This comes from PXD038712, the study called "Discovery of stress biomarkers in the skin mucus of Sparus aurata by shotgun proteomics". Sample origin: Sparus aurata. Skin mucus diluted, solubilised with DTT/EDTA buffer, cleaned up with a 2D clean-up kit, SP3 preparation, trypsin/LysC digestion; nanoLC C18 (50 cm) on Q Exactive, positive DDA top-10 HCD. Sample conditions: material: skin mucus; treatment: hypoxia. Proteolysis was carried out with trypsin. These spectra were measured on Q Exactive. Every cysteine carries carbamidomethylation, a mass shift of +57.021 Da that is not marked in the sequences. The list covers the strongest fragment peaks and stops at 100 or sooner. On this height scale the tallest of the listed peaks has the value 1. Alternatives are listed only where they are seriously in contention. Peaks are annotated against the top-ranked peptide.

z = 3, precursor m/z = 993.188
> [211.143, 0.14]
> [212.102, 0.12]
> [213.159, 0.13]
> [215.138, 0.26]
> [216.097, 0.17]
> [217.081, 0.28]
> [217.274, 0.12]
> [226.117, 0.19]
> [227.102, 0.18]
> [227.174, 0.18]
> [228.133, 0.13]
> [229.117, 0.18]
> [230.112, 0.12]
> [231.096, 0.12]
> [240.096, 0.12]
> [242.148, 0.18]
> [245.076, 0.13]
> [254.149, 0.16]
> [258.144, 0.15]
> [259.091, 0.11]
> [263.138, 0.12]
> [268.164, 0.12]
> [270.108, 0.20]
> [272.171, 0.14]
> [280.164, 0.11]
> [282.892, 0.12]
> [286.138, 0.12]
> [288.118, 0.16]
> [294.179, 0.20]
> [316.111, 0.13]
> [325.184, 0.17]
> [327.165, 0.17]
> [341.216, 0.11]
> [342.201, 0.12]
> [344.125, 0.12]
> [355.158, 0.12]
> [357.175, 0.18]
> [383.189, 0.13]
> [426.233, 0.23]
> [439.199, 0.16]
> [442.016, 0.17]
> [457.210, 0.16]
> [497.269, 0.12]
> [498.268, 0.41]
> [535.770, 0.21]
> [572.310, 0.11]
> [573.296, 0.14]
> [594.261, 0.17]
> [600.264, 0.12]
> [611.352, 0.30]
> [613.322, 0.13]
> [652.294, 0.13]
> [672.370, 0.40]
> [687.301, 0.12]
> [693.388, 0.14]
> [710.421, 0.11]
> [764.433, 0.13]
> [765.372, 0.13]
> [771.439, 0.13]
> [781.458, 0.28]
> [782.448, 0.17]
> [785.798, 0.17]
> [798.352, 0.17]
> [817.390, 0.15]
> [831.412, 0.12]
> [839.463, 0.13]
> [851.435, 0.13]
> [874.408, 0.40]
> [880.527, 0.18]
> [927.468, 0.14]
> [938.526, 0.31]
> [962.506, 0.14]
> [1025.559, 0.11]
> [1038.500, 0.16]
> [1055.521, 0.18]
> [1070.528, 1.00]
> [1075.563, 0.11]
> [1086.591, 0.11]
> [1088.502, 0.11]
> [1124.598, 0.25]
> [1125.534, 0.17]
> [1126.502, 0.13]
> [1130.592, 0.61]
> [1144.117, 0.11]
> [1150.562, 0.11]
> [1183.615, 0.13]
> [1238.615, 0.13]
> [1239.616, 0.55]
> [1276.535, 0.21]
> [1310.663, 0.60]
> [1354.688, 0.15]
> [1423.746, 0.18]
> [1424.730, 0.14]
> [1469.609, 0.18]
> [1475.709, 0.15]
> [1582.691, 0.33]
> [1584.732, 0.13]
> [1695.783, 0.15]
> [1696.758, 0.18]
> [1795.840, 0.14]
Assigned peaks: 294.18 y2; 498.27 y4; 611.35 y5; 710.42 y6; 781.46 y7; 880.53 y8; 1124.60 y10; 1239.62 y11; 1310.66 y12; 1423.75 y13; 327.17 b4; 426.23 b5; 497.27 b6; 782.45 b9; 839.46 b10; 938.53 b11; 1025.56 b12; 1354.69 b15; 693.39 b8-18; 764.43 b9-18; 228.13 a3; 226.12 int GPA; 242.15 int AVA; 268.16 int PAV; 270.11 int SEA-18; 288.12 int SEA; 325.18 int GPAV; 341.22 int LAGV
Suggested sequence: TGPAVATLAGVSEAESLIADN[Deamidated]EVAVIGFFK (probable)
Molecular formula: C134H213N31O45; Intensity explained: 32%; Cleavages seen: 18 of 29; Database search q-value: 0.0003; Species: Sparus aurata; Observed mass: 2976.542 Da